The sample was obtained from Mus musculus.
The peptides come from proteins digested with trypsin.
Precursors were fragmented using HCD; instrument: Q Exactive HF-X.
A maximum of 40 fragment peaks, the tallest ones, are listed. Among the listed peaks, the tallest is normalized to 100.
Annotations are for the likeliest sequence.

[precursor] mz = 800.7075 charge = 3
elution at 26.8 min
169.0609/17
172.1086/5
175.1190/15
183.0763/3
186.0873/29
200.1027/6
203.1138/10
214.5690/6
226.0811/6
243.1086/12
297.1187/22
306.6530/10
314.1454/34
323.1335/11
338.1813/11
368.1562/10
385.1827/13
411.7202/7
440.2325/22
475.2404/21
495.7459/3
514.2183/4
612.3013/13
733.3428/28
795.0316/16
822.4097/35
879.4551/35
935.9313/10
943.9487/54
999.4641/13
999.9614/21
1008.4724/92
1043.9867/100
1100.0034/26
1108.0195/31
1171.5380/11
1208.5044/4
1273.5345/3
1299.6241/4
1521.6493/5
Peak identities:
169.0609 → b2-NH3
172.1086 → internal QA-CO
175.1190 → y1
186.0873 → b2
200.1027 → internal QA
243.1086 → internal NQ
297.1187 → b3-NH3
306.6530 → y4²⁺
314.1454 → b3
338.1813 → y2
368.1562 → b4-NH3
385.1827 → b4
411.7202 → y6²⁺
440.2325 → y7²⁺
475.2404 → y3
495.7459 → y8-H2O²⁺
514.2183 → b5
612.3013 → y4
795.0316 → precursor-NH3³⁺
822.4097 → y13²⁺
879.4551 → y7
943.9487 → y15²⁺
999.4641 → y16-H2O²⁺
999.9614 → y16-NH3²⁺
1008.4724 → y16²⁺
1043.9867 → y17²⁺
1108.0195 → y18²⁺
1299.6241 → y10
1521.6493 → b13
Putative IDs:
  ANQAENESTRQYEGPLHHYR - 0.99
Mods: none; Molecular formula: C101H150N34O35; Calculated monoisotopic mass: 2399.1003 Da; Explained intensity: 85%; Bond coverage: 12 of 19; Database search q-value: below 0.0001; From protein: Nuclear receptor corepressor 1 (Ncor1, Q60974); Residues: 2015-2034; Precursor neutral mass: 2399.101 Da